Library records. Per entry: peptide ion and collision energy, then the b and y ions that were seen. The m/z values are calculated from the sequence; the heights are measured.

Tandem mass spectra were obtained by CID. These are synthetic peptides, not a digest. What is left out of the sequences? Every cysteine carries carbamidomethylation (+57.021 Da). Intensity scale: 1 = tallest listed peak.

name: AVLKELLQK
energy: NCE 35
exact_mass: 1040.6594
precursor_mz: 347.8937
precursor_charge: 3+
436.284;1.000 [y7(2+)] 171.113;0.080 [b2] 485.818;0.040 [y8(2+)] 379.742;0.020 [y6(2+)] 388.255;0.020 [y3]

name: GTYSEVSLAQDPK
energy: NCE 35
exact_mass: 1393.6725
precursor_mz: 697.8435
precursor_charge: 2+
758.404;1.000 [y7] 558.288;0.880 [y5] 857.473;0.580 [y8] 618.809;0.510 [y11(2+)] 487.251;0.430 [y4] 1036.495;0.410 [b10]
671.372;0.370 [y6] 637.283;0.360 [b6] 244.166;0.350 [y2] 359.193;0.340 [y3] 1151.521;0.340 [b11] 837.399;0.320 [b8]
908.436;0.240 [b9] 1073.547;0.150 [y10] 538.214;0.130 [b5] 986.515;0.120 [y9] 724.315;0.110 [b7] 669.333;0.100 [y12(2+)]
409.172;0.050 [b4] 322.140;0.030 [b3] 1248.574;0.030 [b12] 1236.611;0.020 [y11] 379.706;0.010 [y7(2+)] 493.761;0.010 [y9(2+)]

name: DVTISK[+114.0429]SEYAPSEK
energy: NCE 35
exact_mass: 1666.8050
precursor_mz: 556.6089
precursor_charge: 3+
727.362;1.000 [y12(2+)] 620.296;0.190 [y10(2+)] 694.341;0.130 [y6] 460.240;0.120 [y4] 531.277;0.080 [y5] 676.838;0.080 [y11(2+)]
215.103;0.060 [b2] 487.743;0.050 [b8(2+)] 576.780;0.040 [y9(2+)] 316.150;0.030 [b3] 347.674;0.030 [y6(2+)] 604.793;0.030 [b10(2+)]
429.234;0.020 [b4] 455.711;0.020 [y8(2+)] 412.195;0.010 [y7(2+)] 516.266;0.010 [b5] 569.275;0.010 [b9(2+)] 758.404;0.010 [b6]
823.383;0.010 [y7]

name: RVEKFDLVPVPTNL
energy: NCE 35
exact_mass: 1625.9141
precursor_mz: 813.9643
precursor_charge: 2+
987.562;1.000 [b8] 1183.683;0.860 [b10] 444.245;0.590 [y4] 640.366;0.470 [y6] 748.417;0.120 [b13(2+)] 775.410;0.110 [b6]
888.494;0.080 [b7] 444.751;0.070 [b7(2+)] 739.435;0.070 [y7] 592.345;0.030 [b10(2+)] 691.396;0.030 [b12(2+)] 246.145;0.020 [y2]
385.219;0.020 [b3] 542.811;0.020 [b9(2+)] 543.314;0.020 [y5] 660.383;0.020 [b5] 852.519;0.020 [y8] 1084.615;0.020 [b9]
347.193;0.010 [y3] 513.314;0.010 [b4] 621.858;0.010 [y11(2+)] 1242.709;0.010 [y11]

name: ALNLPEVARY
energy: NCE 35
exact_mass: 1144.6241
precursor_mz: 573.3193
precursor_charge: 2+
734.383;1.000 [y6] 482.782;0.370 [b9(2+)] 412.255;0.340 [b4] 299.171;0.250 [b3] 481.259;0.140 [y8(2+)] 964.557;0.100 [b9]
961.510;0.090 [y8] 182.081;0.080 [y1] 847.467;0.070 [y7] 338.182;0.060 [y2] 409.219;0.060 [y3] 367.695;0.050 [y6(2+)]
537.801;0.040 [y9(2+)] 737.419;0.040 [b7] 185.128;0.030 [b2] 508.288;0.030 [y4] 509.308;0.030 [b5] 637.330;0.030 [y5]
808.456;0.030 [b8] 638.351;0.020 [b6] 319.169;0.010 [y5(2+)]

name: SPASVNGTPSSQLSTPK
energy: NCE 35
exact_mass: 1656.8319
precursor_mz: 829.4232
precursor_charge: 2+
944.505;1.000 [y9] 1216.617;0.480 [y12] 811.394;0.330 [b9] 1102.574;0.250 [y11] 424.230;0.130 [y8(2+)] 1045.552;0.110 [y10]
714.342;0.100 [b8] 1315.685;0.070 [y13] 556.273;0.060 [b6] 1414.681;0.060 [b15] 442.230;0.050 [b5] 545.329;0.040 [y5]
701.862;0.040 [y14(2+)] 1402.717;0.040 [y14] 244.166;0.030 [y2] 343.161;0.030 [b4] 345.213;0.030 [y3] 673.388;0.030 [y6]
737.381;0.030 [y15(2+)] 760.420;0.030 [y7] 785.907;0.030 [y16(2+)] 1226.601;0.030 [b13] 256.129;0.020 [b3] 432.245;0.020 [y4]
613.294;0.020 [b7] 1113.517;0.020 [b12] 1313.633;0.020 [b14] 1473.754;0.020 [y15] 608.812;0.010 [y12(2+)] 847.452;0.010 [y8]

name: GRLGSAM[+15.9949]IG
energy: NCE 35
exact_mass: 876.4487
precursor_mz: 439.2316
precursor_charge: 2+
401.716;1.000 [b8(2+)] 689.340;0.340 [b7] 189.123;0.130 [y2] 345.174;0.130 [b7(2+)] 407.196;0.080 [y4] 336.159;0.050 [y3]
542.305;0.030 [b6] 664.333;0.030 [y7] 214.130;0.020 [b2] 384.235;0.020 [b4] 471.267;0.020 [b5] 410.721;0.010 [y8(2+)]

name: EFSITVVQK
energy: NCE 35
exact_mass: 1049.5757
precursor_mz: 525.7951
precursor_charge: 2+
574.356;1.000 [y5] 374.240;0.250 [y3] 473.308;0.250 [y4] 774.472;0.190 [y7] 387.740;0.080 [y7(2+)] 275.171;0.070 [y2]
687.440;0.070 [y6] 277.118;0.060 [b2] 477.234;0.020 [b4] 578.282;0.010 [b5] 904.477;0.010 [b8]

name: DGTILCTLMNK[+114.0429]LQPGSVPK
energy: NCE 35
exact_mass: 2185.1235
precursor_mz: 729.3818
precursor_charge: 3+
584.340;1.000 [y6] 900.479;0.660 [y15(2+)] 712.399;0.520 [y7] 957.021;0.450 [y16(2+)] 801.903;0.410 [b13(2+)] 843.937;0.400 [y14(2+)]
713.398;0.300 [y12(2+)] 825.483;0.250 [y8] 656.856;0.240 [y11(2+)] 763.922;0.190 [y13(2+)] 971.990;0.180 [b17(2+)] 591.336;0.150 [y10(2+)]
244.166;0.110 [y2] 500.271;0.110 [b5] 660.302;0.110 [b6] 534.314;0.100 [y9(2+)] 874.434;0.100 [b8] 356.703;0.090 [y7(2+)]
387.187;0.090 [b4] 274.103;0.080 [b3] 922.456;0.080 [b16(2+)] 737.873;0.070 [b12(2+)] 343.234;0.060 [y3] 487.287;0.060 [y5]
850.429;0.060 [b14(2+)] 1005.474;0.060 [b9] 1007.545;0.050 [y17(2+)] 1020.516;0.050 [b18(2+)] 413.245;0.030 [y8(2+)] 430.266;0.030 [y4]
681.331;0.030 [b11(2+)] 761.350;0.030 [b7] 1119.517;0.030 [b10] 1036.056;0.020 [y18(2+)] 1181.664;0.020 [y10] 1312.704;0.020 [y11]
1361.655;0.020 [b11] 1474.739;0.020 [b12] 292.674;0.010 [y6(2+)] 1602.798;0.010 [b13]

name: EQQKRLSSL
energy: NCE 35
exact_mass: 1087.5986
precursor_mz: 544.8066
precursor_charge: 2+
479.259;1.000 [b8(2+)] 575.351;0.420 [y5] 831.505;0.310 [y7] 703.446;0.280 [y6] 480.285;0.190 [y8(2+)] 416.256;0.110 [y7(2+)]
219.134;0.100 [y2] 435.743;0.100 [b7(2+)] 670.363;0.090 [b5] 783.447;0.070 [b6] 258.108;0.050 [b2] 257.635;0.040 [b4(2+)]
306.166;0.040 [y3] 352.227;0.040 [y6(2+)] 392.227;0.040 [b6(2+)] 419.250;0.040 [y4] 870.479;0.040 [b7] 288.179;0.030 [y5(2+)]
386.167;0.020 [b3] 514.262;0.010 [b4] 957.511;0.010 [b8]

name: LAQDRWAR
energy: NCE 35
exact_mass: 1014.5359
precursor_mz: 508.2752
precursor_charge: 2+
294.672;1.000 [y4(2+)] 841.432;0.290 [b7] 432.235;0.200 [y3] 175.119;0.150 [y1] 588.336;0.140 [y4] 451.733;0.100 [y7(2+)]
428.214;0.080 [b4] 584.315;0.080 [b5] 416.215;0.060 [y6(2+)] 246.156;0.050 [y2] 770.394;0.050 [b6] 185.128;0.040 [b2]
352.185;0.030 [y5(2+)] 421.219;0.020 [b7(2+)] 313.187;0.010 [b3] 703.363;0.010 [y5]

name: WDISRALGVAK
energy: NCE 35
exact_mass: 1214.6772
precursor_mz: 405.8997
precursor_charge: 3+
515.306;1.000 [y10(2+)] 457.793;0.612 [y9(2+)] 374.240;0.141 [y4] 302.114;0.071 [b2] 159.113;0.047 [y3(2+)] 147.113;0.024 [y1]
187.624;0.024 [y4(2+)] 218.150;0.024 [y2] 487.324;0.024 [y5] 535.293;0.024 [b10(2+)] 357.735;0.012 [y7(2+)] 421.730;0.012 [b7(2+)]
558.361;0.012 [y6]

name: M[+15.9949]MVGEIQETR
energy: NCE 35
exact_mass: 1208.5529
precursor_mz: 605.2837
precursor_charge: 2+
832.416;1.000 [y7] 378.152;0.470 [b3] 931.484;0.460 [y8] 279.083;0.220 [b2] 646.352;0.200 [y5] 533.268;0.180 [y4]
564.216;0.120 [b5] 405.209;0.100 [y3] 677.300;0.100 [b6] 775.394;0.080 [y6] 276.167;0.070 [y2] 934.401;0.060 [b8]
805.358;0.050 [b7] 435.173;0.030 [b4] 466.246;0.030 [y8(2+)] 1035.448;0.030 [b9] 1062.525;0.020 [y9] 175.119;0.010 [y1]

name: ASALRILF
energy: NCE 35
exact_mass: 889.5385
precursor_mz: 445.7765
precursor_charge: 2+
725.467;1.000 [b7] 166.086;0.540 [y1] 363.237;0.450 [b7(2+)] 612.383;0.360 [b6] 732.477;0.280 [y6] 279.170;0.270 [y2]
306.695;0.160 [b6(2+)] 548.355;0.150 [y4] 661.440;0.150 [y5] 366.742;0.110 [y6(2+)] 499.299;0.090 [b5] 159.076;0.080 [b2]
343.198;0.070 [b4] 392.254;0.070 [y3] 410.258;0.060 [y7(2+)] 230.114;0.030 [b3] 331.223;0.030 [y5(2+)] 819.509;0.030 [y7]